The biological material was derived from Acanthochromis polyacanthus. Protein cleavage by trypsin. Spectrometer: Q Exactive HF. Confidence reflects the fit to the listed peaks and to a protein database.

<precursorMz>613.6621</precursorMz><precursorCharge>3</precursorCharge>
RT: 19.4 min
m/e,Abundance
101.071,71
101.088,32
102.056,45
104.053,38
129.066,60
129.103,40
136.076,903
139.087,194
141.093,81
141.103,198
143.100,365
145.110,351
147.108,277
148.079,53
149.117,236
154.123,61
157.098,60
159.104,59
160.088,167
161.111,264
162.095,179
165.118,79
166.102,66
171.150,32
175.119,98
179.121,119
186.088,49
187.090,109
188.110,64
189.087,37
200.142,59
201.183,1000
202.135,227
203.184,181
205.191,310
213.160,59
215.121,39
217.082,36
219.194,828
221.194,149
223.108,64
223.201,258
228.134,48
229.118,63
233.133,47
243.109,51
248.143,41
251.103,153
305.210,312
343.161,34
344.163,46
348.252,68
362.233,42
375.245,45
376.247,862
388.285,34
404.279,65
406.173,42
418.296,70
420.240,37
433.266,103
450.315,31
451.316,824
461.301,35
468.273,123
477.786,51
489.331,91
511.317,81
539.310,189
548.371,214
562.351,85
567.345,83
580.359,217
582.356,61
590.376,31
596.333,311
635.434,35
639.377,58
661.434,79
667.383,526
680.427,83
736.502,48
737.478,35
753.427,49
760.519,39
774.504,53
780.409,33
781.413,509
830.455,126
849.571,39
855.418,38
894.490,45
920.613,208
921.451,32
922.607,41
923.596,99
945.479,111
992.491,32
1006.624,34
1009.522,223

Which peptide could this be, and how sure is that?
[+304.2054]-AYGANIDYSEK[+304.2054]
Confidence in the match: high, 99%

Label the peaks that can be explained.
451.32	y_1
580.36	y_2
830.46	y_4
945.48	y_5
376.25	b_1
539.31	b_2
596.33	b_3
781.41	b_5
894.49	b_6
1009.52	b_7
562.35	y_2-H2O
992.49	b_7-NH3
348.25	a_1
511.32	a_2
243.11	internal-GAN
343.16	internal-NID
406.17	internal-YGAN
102.06	imm E
136.08	imm Y
305.21	cleaved tag